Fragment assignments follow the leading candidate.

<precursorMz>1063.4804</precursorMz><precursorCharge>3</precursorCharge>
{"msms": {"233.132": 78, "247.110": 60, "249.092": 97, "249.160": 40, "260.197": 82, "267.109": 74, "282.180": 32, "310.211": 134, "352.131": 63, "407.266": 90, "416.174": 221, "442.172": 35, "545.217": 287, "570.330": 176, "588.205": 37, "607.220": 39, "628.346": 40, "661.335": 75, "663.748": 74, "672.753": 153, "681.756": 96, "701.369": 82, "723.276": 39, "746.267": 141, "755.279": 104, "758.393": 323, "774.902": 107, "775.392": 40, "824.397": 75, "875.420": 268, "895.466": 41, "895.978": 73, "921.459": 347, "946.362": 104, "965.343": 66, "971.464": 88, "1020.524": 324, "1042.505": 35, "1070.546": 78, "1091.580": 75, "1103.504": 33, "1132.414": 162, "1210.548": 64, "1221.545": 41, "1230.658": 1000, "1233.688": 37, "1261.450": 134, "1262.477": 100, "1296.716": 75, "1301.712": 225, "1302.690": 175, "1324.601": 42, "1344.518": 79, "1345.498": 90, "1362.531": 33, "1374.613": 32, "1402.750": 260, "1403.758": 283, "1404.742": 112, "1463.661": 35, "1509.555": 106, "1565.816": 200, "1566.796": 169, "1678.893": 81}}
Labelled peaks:
mz,ion
260.197,y2 +LK
407.266,y3 +F
570.330,y4 +Y
701.369,y5 +M
758.393,y6 +G
921.459,y7 +Y
1020.524,y8 +V
1230.658,y10 +PI
1402.750,y12 +TA
1565.816,y13 +Y
1678.893,y14 +I
774.902,y13-NH3++
946.362,b8-H2O
1132.414,b10-H2O
282.180,int(API)
310.211,int(PIV)
352.131,int(YGM)
661.335,int(PIVYGM)
1403.758,y12 13C
Match: MFNEPQGC[Carbamidomethyl]GEQTMIYTAPIVYGMYFLK (good)
Mods: carbamidomethylation on C8 | Precursor error: -10.4 ppm | Intensity explained: 49% | Backbone bonds with an ion: 11 of 26 | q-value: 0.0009 | Protein: Complement component C3 (DPMN_187056, A0A9D4I8Q4) | Residues: 816-842 | Neutral mass: 3187.419 Da | Stretches of unproven order: M1-M13, T16-A17, P18-I19, L26-K27

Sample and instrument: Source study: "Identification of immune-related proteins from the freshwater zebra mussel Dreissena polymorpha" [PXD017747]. Source organism: Dreissena polymorpha. Proteolytic enzyme: trypsin. Instrument for these spectra: Q Exactive HF.